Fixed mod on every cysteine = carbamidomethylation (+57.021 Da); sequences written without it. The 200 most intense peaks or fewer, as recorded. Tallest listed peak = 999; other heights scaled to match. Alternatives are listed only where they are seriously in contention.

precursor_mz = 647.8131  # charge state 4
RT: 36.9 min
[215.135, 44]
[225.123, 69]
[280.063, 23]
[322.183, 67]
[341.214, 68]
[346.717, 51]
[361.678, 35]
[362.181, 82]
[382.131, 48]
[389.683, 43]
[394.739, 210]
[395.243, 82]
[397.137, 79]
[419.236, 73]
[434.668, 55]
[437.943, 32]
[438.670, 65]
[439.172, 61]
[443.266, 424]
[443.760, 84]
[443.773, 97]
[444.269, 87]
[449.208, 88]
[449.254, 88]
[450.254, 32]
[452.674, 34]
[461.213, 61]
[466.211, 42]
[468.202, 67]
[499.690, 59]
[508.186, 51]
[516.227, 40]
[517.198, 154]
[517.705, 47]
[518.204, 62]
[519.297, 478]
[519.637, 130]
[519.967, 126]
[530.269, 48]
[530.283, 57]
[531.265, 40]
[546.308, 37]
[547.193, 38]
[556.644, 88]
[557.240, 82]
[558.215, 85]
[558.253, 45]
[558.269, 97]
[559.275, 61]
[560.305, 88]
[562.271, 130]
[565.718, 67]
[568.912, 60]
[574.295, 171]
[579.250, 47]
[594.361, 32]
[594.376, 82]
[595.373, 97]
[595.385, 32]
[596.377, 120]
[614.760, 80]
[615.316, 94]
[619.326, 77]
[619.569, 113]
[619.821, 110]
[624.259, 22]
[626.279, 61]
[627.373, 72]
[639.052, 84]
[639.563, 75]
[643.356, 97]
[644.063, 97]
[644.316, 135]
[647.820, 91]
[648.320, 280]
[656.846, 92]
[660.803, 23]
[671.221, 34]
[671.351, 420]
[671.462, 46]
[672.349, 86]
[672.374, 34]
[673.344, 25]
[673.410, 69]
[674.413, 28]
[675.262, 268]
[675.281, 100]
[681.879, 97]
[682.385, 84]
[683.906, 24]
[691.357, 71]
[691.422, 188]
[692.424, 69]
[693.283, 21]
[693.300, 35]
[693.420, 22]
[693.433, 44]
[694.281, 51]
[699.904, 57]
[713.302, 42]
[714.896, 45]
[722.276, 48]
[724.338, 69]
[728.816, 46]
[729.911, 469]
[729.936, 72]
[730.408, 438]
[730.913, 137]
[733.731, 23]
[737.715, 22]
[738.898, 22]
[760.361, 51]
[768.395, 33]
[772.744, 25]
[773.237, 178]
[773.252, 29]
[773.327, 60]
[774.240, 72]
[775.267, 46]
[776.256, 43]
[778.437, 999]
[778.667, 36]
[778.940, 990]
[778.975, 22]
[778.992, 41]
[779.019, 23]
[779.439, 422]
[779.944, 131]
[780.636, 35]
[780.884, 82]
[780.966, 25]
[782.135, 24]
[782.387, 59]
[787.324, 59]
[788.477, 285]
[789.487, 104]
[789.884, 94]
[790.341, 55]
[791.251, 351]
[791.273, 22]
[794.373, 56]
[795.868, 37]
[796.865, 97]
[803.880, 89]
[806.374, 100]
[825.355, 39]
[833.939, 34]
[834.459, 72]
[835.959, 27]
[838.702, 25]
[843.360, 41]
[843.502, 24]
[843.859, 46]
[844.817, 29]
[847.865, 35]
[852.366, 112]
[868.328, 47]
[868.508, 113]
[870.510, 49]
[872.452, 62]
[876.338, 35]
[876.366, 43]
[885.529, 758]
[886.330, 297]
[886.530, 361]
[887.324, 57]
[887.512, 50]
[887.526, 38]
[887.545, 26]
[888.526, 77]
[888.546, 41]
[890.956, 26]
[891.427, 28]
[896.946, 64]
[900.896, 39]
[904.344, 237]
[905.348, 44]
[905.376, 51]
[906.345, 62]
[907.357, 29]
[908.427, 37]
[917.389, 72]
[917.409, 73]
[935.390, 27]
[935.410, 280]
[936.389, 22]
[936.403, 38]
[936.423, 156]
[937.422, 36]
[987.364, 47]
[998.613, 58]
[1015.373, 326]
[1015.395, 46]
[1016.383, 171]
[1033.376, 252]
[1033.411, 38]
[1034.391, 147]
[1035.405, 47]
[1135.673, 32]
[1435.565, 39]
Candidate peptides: {"ELS(ph)HEDLEPPPEHIPPPPRPPK": "confident, 99%"}
Mods: phosphorylation on S3
Elemental formula: C114H175N30O37P
Calculated mass: 2587.2472 Da
Precursor mass error: -9.2 ppm
Intensity explained: 56%
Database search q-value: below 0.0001
Protein: Tyrosine-protein phosphatase non-receptor type 1 (PTPN1, P18031)
Residues: 293-314
Taxon: Homo sapiens
Order not fixed by the main ion series: E1-H4, E5-D6, P10-E12, P18-R19, P20-K22
Fragment annotation: 341.21 = y3 +PPK | 594.38 = y5 +PR | 691.42 = y6 +P | 788.48 = y7 +P | 394.74 = y7^2 | 885.53 = y8 +P | 443.27 = y8^2 | 998.61 = y9 +I | 1135.67 = y10 +H | 729.91 = y13^2 +PPE | 778.44 = y14^2 +P | 519.30 = y14^3 | 547.19 = b4 | 791.25 = b6 +ED | 904.34 = b7 +L | 452.67 = b7^2 | 1033.38 = b8 +E | 517.20 = b8^2 | 565.72 = b9^2 +P | 852.37 = b14^2 | 900.90 = b15^2 +P | 868.51 = y8-NH3 | 672.37 = y12-H2O^2 | 833.94 = y15-H2O^2 | 834.46 = y15-NH3^2 | 225.12 = b2-H2O | 449.21 = b4-H3PO4 | 693.28 = b6-H3PO4 | 773.24 = b6-H2O | 806.37 = b7-H3PO4 | 886.33 = b7-H2O | 935.41 = b8-H3PO4 | 1015.37 = b8-H2O | 468.20 = b8-H3PO4^2 | 508.19 = b8-H2O^2 | 1435.57 = b12-H2O | 843.36 = b14-H2O^2 | 215.14 = a2 | 382.13 = a3 | 647.82 = p^4 | 461.21 = internal PPEH | 558.27 = internal PPPEH | 574.30 = internal PPEHI | 671.35 = internal PPPEHI | 395.24 = y7^2+i | 519.64 = y14^3+i | 519.97 = y14^3+2i | 559.28 = internal PPPEH+i | 595.39 = y5+i | 672.35 = internal PPPEHI+i | 692.42 = y6+i | 730.41 = y13^2+i | 730.91 = y13^2+2i | 774.24 = b6-H2O+i | 778.94 = y14^2+i | 789.49 = y7+i | 843.86 = b14-H2O^2+i | 886.53 = y8+i | 887.53 = y8+2i | 905.35 = b7+i | 1016.38 = b8-H2O+i

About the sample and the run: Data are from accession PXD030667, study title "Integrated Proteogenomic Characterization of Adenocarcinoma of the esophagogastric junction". The sample was taken from Homo sapiens. Protease used: trypsin. The instrument in this experiment was autoflex.